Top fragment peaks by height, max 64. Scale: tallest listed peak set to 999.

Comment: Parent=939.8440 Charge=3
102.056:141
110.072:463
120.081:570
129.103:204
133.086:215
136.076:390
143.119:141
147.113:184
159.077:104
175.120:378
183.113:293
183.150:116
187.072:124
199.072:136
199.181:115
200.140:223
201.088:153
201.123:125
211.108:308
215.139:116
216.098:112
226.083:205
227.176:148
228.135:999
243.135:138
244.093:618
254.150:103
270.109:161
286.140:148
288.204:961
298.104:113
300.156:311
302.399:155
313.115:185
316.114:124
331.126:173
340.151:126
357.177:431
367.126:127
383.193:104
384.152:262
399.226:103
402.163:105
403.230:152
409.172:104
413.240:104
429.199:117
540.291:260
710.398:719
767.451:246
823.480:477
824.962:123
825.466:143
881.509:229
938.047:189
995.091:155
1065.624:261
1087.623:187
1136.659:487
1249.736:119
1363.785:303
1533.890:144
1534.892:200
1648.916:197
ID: INESAEGEIIIDGINIAK(gg)IGLHDLR
Confidence: 0.99
Matched intensity: 77%; Bonds covered: 17 of 24; Species: Homo sapiens; Observed mass: 2816.510 Da
Fragment annotation:
- 102.056: immonium E
- 110.072: immonium H
- 159.077: int. SA
- 175.120: y1
- 187.072: int. EG
- 199.181: int. II-CO
- 200.140: a2
- 201.088: int. AE
- 211.108: b2-NH3
- 215.139: int. EI-CO
- 216.098: int. NE-CO
- 226.083: int. NE-H2O
- 227.176: int. II
- 228.135: b2
- 243.135: int. EI
- 244.093: int. NE
- 286.140: int. IDG
- 288.204: y2
- 298.104: int. EGE-H2O
- 300.156: int. GEI
- 313.115: int. NES-H2O
- 316.114: int. EGE
- 331.126: int. NES
- 340.151: b3-NH3
- 357.177: b3
- 399.226: int. IIDG
- 402.163: int. NESA
- 403.230: y3
- 413.240: int. GEII
- 429.199: int. EGEI
- 540.291: y4
- 710.398: y6
- 767.451: y13++
- 823.480: y7
- 824.962: y14++
- 825.466: y14++ M+1
- 881.509: y15++
- 938.047: y16++
- 1065.624: y8
- 1087.623: y19++
- 1136.659: y9
- 1249.736: y10
- 1363.785: y11
- 1533.890: y13
- 1534.892: y13 M+1
- 1648.916: y14

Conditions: In terms of species, the sample is from Homo sapiens. Experimental condition: strain: U2OS; material: cells; treatment: MG132 (proteasome inhibitor); dose: 10 µM; time: 4 h; medium: DMEM with 10% fetal bovine serum; extract: diGly (K-ε-GG) antibody enrichment; fraction: pool P1. Digestion: trypsin. The fragmentation method was HCD, and the measurements were made on Q Exactive.